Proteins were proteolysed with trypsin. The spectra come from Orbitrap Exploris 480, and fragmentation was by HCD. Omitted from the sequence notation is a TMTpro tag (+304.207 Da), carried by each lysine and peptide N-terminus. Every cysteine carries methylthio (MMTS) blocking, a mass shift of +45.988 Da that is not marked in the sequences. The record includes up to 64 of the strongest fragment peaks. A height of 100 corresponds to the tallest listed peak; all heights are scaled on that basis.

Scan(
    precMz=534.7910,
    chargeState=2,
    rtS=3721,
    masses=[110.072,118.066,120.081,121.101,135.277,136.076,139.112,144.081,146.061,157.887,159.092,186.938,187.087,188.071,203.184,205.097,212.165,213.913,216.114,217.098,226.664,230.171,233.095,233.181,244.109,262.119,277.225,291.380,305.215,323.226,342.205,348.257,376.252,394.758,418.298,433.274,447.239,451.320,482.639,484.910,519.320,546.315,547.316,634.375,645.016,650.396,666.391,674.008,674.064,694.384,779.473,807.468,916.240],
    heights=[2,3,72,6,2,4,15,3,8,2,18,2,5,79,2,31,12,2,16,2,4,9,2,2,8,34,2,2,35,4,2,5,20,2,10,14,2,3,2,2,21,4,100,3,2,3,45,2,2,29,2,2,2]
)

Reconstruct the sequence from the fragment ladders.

The precursor, m/z 534.7910 with charge state 2+, has neutral mass 1067.567 Da.

b ions read from the N-terminal end; the starting point is a proton (1.007):
b1 376.252: +375.245 = A with the terminal +304.21
b2 433.274: +57.022 = G
b3 547.316: +114.042 = N
b4 694.384: +147.068 = F
b5 807.468: +113.084 = L/I
Step from the last b ion to MH+ less water: 243.10 = possibly D + Q, or E + N, or G + W (order not shown)

Result: AGNFL(243.10 Da), incomplete where a mass is shown. L = Leu or Ile.

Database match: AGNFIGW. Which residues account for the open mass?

243.10 = GW (calculated 243.101)
Whole peptide: calculated 1067.572 Da, measured 1067.567.

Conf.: 0.98
Fragment ions: immonium F (120.081) | immonium W (159.092) | y1-H2O (187.087) | y1 (205.097) | y2-H2O (244.109) | y2 (262.119) | tag ion (305.215) | a1 (348.257) | b1 (376.252) | b2 (433.274) | a3 (519.320) | b3 (547.316) | a4 (666.391) | b4 (694.384) | a5 (779.473) | b5 (807.468)